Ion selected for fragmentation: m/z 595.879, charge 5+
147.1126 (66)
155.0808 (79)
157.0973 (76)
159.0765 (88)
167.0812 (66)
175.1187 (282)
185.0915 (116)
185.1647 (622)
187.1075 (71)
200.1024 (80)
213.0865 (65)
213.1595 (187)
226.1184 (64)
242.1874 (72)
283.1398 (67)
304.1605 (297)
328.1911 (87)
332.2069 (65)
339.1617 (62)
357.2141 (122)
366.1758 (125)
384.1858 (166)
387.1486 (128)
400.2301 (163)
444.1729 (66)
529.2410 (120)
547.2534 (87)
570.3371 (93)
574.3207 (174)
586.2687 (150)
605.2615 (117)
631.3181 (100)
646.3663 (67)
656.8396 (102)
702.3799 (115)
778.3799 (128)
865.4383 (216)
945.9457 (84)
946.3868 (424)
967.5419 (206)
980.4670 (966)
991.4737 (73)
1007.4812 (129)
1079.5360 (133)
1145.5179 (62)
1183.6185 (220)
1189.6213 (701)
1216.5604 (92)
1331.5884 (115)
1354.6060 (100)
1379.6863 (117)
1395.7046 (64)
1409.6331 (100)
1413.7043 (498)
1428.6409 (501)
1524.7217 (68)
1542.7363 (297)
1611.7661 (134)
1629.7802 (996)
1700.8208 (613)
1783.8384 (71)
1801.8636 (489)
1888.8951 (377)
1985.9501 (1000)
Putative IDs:
- TGGPAYGPSSDPSTASETESEKREELHR, 99%
Modified residues: none
Molecular formula: C122H191N37O50
Stretches of unproven order: T1-G2, G3-A5, G7-D11, S20-E21, K22-H27
Fragment matches: 155.0808 [int. GP], 157.0973 [int. PS-CO], 159.0765 [b2], 167.0812 [int. PS-H2O], 175.1187 [y1], 185.0915 [int. PS], 213.0865 [int. DP], 226.1184 [int. GPA], 283.1398 [int. GGPA], 366.1758 [b5-H2O], 384.1858 [b5], 387.1486 [int. PSSD], 529.2410 [b6-H2O], 547.2534 [b6], 656.8396 [y10++], 967.5419 [y7], 1183.6185 [y9], 1395.7046 [y11-H2O], 1413.7043 [y11], 1428.6409 [y27-H2O++], 1524.7217 [y12-H2O], 1542.7363 [y12], 1611.7661 [y13-H2O], 1629.7802 [y13], 1700.8208 [y14], 1783.8384 [y15-H2O], 1801.8636 [y15], 1888.8951 [y16], 1985.9501 [y17]

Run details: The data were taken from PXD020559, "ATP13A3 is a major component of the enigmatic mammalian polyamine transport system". Origin (species): Cricetulus griseus. Recorded for this sample: strain: CHO cells; material: cells; extract: membrane fraction. Cleavage enzyme: trypsin. These spectra were measured on Q Exactive HF. The software merged each recognised isotope cluster into one peak at charge 1.